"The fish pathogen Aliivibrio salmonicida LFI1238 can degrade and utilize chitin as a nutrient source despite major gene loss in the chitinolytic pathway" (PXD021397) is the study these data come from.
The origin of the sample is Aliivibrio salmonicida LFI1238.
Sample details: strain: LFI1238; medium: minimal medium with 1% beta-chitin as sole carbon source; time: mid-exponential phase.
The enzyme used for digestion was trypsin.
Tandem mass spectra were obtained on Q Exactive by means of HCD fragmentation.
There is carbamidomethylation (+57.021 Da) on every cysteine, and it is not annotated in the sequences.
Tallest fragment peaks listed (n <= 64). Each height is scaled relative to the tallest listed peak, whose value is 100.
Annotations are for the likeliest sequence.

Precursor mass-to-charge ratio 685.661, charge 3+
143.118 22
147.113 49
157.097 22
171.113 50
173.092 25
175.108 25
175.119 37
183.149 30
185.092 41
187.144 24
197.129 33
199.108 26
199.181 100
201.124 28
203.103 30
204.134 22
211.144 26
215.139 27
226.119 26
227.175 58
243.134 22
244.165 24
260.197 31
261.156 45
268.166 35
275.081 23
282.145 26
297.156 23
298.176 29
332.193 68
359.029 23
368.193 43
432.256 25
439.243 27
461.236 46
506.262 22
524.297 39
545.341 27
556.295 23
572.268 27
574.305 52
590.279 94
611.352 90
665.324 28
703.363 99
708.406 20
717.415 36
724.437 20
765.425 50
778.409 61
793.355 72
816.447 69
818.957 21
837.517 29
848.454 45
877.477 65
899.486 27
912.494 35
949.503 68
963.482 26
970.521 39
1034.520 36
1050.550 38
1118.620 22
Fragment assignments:
ion	m/z
y1	147.11
y2	204.13
y3	261.16
y4	332.19
y5	461.24
y6	590.28
y7	703.36
y8	816.45
y9	963.48
y10	1034.52
b2	227.18
b6	793.36
y6-H2O	572.27
y9-CH4SO	899.49
y10-CH4SO	970.52
a2	199.18
Sequence: LLYECNPMAM(+15.99)LIEEAGGK
Conf.: 99%
Mods: oxidation on M10
Molecular formula: C88H143N21O29S3
Theoretical neutral mass: 2053.9523 Da
Share of listed intensity explained: 35%
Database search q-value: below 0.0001
Protein's organism: Aliivibrio salmonicida
Neutral mass: 2053.961 Da
Order taken from the database: Y3-N6, P7-M8
Apparently also in the isolation window: HVLEADLVIGAVLIPGAAAPK/3 at m/z 685.41, with y2 244.17, y7 611.35, b6 665.32, y8 724.44, b7 778.41, y9 837.52, b8 877.48, b11 1118.62